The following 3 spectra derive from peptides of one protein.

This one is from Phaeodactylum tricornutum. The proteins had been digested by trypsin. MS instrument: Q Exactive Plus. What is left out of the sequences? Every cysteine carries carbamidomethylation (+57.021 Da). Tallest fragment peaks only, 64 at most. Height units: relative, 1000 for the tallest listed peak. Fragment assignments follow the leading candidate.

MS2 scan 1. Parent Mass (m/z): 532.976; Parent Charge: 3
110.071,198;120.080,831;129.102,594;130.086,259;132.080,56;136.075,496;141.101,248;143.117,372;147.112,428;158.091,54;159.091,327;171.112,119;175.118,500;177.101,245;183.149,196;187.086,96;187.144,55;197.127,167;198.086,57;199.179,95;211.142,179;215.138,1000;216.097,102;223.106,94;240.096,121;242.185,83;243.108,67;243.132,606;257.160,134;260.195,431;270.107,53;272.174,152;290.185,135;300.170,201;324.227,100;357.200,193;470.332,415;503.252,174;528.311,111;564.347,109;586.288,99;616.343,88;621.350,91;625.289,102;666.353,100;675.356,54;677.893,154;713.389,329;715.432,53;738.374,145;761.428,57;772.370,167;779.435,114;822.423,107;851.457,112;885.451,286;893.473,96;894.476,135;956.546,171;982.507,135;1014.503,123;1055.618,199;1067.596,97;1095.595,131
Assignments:
  147.112 y1
  260.195 y2
  187.144 y3++
  470.332 y4
  956.546 y8
  1055.618 y9
  528.311 y9++
  621.350 y10++
  677.893 y11++
  243.132 b2
  129.102 y1-H2O
  130.086 y1-NH3
  242.185 y2-H2O
  738.374 b6-NH3
  215.138 a2
  324.227 internal PIL
  159.091 immonium W
Sequence: LELWVNTRDPILK
Confidence: 99%
Other contenders: n/a

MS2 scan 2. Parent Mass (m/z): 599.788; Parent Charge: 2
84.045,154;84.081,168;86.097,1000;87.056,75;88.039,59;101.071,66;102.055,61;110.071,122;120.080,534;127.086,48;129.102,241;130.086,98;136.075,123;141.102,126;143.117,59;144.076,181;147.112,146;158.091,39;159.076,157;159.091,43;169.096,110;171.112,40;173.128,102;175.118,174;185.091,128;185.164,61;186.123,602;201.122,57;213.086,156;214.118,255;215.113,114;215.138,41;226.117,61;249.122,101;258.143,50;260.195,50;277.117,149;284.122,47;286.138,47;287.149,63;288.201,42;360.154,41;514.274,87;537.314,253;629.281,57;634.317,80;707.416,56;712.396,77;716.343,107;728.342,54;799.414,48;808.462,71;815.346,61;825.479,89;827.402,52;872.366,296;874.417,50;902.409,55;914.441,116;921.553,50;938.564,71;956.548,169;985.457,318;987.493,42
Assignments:
  175.118 y1
  629.281 y4
  815.346 y6
  872.366 y7
  985.457 y8
  214.118 b2
  158.091 y1-NH3
  87.056 a1
  186.123 a2
  143.117 internal IG-CO
  171.112 internal IG
  249.122 internal EF-CO
  277.117 internal EF
  84.045 immonium E-H2O
  86.097 immonium L/I
  102.055 immonium E
  120.080 immonium F
Sequence: NVIGGEFFCR
Confidence: 99%
Other contenders: n/a

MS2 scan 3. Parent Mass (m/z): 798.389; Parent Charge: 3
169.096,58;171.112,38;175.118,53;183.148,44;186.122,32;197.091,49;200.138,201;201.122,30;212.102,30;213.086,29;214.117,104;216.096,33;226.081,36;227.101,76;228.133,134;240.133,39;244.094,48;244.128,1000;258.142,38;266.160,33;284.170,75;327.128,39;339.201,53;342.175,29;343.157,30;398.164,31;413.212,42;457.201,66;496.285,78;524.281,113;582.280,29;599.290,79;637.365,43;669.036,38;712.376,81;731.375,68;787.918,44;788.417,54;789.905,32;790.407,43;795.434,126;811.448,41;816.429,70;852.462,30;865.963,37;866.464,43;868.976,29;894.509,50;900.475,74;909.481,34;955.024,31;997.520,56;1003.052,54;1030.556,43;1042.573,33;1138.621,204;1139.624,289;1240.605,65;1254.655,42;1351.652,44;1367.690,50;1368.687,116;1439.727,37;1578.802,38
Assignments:
  284.170 y2
  413.212 y3
  599.290 y4
  712.376 y5
  811.448 y6
  997.520 y7
  1240.605 y9
  1578.802 y12
  789.905 y12++
  214.117 b2
  343.157 b3
  266.160 y2-H2O
  1351.652 y10-NH3
  197.091 b2-NH3
  186.122 a2
  790.407 y12++ M+1
Sequence: VNETAADNPLQNEWVLWEHK
Confidence: 99%
Other contenders: n/a

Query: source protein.
Eukaryotic translation initiation factor 4E (PHATRDRAFT_44459, B7FU68).

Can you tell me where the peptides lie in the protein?
VNETAADNPLQNEWVLWEHK (2-21), NVIGGEFFCR (98-107), LELWVNTRDPILK (159-171).

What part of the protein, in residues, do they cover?
Together they cover 43 out of 203 residues (21%).